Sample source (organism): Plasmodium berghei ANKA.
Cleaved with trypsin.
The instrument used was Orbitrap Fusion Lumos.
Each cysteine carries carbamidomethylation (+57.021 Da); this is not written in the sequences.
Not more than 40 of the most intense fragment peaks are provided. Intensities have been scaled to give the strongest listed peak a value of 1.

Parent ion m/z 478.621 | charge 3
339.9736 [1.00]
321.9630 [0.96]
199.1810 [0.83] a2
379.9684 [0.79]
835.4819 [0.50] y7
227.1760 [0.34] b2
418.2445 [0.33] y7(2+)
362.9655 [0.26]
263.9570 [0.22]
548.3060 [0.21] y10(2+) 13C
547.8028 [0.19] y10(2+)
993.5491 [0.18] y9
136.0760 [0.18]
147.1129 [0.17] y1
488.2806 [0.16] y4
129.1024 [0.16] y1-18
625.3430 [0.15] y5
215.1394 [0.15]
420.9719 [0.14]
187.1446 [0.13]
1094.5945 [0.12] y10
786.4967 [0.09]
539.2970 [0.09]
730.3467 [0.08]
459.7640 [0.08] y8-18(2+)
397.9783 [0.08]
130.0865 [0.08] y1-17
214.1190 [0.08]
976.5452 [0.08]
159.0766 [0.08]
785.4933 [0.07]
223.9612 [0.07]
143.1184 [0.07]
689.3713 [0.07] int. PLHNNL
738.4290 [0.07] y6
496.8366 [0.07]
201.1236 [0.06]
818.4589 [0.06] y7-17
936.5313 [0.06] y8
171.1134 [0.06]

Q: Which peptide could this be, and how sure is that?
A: LLITGTPLHNNLK
Probability correct: 99%